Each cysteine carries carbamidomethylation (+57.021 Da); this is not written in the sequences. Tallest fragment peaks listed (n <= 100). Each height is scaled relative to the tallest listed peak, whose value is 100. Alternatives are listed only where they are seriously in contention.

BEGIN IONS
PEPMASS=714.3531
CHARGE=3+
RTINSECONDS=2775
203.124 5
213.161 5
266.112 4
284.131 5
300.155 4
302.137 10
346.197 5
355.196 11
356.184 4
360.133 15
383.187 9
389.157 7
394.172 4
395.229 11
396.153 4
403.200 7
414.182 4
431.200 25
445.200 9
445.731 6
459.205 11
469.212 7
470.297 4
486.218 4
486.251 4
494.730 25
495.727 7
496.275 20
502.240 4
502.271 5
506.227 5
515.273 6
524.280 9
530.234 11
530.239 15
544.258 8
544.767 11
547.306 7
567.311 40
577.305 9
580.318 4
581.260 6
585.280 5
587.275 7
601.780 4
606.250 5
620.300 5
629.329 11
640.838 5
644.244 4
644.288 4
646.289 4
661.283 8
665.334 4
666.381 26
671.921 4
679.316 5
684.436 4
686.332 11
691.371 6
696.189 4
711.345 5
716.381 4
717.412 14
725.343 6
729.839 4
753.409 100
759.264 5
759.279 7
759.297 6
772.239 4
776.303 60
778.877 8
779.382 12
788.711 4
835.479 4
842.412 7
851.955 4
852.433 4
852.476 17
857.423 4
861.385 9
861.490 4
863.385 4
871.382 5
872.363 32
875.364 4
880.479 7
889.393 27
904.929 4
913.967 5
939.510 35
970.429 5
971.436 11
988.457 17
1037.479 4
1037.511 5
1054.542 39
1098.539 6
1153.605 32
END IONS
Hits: {"MNNVAMDIVVDSVSVATTFK": "99%"}
Theoretical neutral mass: 2140.0544 Da | Intensity explained: 53% | Measured neutral mass: 2140.037 Da | Order not shown by the fragments: M1-N3, T18-K20
Fragment matches:
213.161: int. IV
360.133: b3
395.229: y3
459.205: b4
496.275: y4
502.240: a5
530.239: b5
567.311: y5
577.305: y11(2+)
644.244: b6-NH3
661.283: b6
666.381: y6
753.409: y7
759.279: b7-NH3
776.303: b7
852.476: y8
871.382: b8-H2O
872.363: b8-NH3
889.393: b8
939.510: y9
971.436: b9-NH3
988.457: b9
1037.511: y10-NH3
1054.542: y10
1153.605: y11

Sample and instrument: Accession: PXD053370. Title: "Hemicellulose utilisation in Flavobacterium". The sample was obtained from Flavobacterium sp. F52. The sample: strain: DSM2064 (UW101); material: whole cells; medium: minimal A medium with xyloglucan. Proteins were cut into peptides with trypsin. MS instrument: Orbitrap Fusion.